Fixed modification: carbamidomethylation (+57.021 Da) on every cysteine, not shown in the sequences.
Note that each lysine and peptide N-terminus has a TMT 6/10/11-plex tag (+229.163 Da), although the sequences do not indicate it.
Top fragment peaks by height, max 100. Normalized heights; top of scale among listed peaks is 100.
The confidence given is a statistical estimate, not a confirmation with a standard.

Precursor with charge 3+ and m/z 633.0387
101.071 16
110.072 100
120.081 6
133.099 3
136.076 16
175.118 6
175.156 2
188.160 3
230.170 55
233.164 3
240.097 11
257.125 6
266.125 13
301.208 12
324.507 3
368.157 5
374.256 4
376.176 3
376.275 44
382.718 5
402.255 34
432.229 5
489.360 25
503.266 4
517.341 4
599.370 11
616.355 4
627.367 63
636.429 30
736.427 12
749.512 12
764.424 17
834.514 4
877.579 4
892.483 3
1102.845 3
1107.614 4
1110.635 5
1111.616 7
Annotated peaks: 376.275 y1, 489.360 y2, 636.429 y3, 749.512 y4, 877.579 y5, 301.208 b1, 402.255 b2, 627.367 b4, 764.424 b5, 382.718 b5++, 892.483 b6, 374.256 a2, 599.370 a4, 736.427 a5, 257.125 int QQ, 266.125 int QH, 101.071 immonium Q, 110.072 immonium H, 120.081 immonium F, 230.170 cleaved tag
Plausible peptides:
#1 ATPQHQQQLFLK: 99%
Mods: only the fixed ones
Precursor error: -2.3 ppm
Matched intensity: 84%
Bonds covered: 10 of 11

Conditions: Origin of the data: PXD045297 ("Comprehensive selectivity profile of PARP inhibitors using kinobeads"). Biological source: Homo sapiens. Experimental condition: material: lysate mix of HEK293, K-562, HepG2 cells and placenta; method: kinobeads pull-down, TMT labelled. The digestion used trypsin.